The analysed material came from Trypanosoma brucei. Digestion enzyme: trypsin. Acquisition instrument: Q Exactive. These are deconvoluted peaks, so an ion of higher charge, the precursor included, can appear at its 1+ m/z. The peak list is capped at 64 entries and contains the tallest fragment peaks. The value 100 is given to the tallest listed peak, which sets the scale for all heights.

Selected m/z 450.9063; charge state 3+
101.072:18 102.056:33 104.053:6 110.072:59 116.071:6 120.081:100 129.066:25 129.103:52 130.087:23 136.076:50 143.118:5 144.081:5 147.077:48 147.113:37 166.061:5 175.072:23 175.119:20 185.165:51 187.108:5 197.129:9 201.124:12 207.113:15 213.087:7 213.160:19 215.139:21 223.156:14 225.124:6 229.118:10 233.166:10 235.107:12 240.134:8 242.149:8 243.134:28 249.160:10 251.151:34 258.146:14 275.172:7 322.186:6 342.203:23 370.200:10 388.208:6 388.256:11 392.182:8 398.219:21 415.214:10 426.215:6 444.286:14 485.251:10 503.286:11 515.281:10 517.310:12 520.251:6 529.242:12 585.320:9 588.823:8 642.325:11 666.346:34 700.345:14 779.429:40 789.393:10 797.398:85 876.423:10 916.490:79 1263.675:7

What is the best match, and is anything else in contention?
SSFLHIYDLQK
Certainty: near certain, 99%

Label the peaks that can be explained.
101.072 = immonium Q | 110.072 = immonium H | 120.081 = immonium F | 129.103 = y1-H2O | 130.087 = y1-NH3 | 136.076 = immonium Y | 147.077 = a2 | 147.113 = y1 | 175.072 = b2 | 201.124 = internal-DL-CO | 207.113 = internal-SF-CO | 223.156 = internal-LH-CO | 229.118 = internal-DL | 235.107 = internal-SF | 242.149 = internal-LQ | 251.151 = internal-LH | 258.146 = y2-NH3 | 275.172 = y2 | 388.256 = y3 | 392.182 = internal-IYD | 398.219 = internal-FLH | 485.251 = internal-SFLH | 503.286 = y4 | 529.242 = internal-HIYD | 588.823 = y9²⁺ | 666.346 = y5 | 779.429 = y6 | 916.490 = y7 | 1263.675 = y10

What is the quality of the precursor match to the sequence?
m/z (calc) = 450.9066; error = -0.7 ppm.

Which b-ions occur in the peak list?
b2.

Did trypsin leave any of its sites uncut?
None.

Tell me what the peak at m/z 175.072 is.
mz=175.072; ion=b2; description=the first 2 residues (SS), charge 1+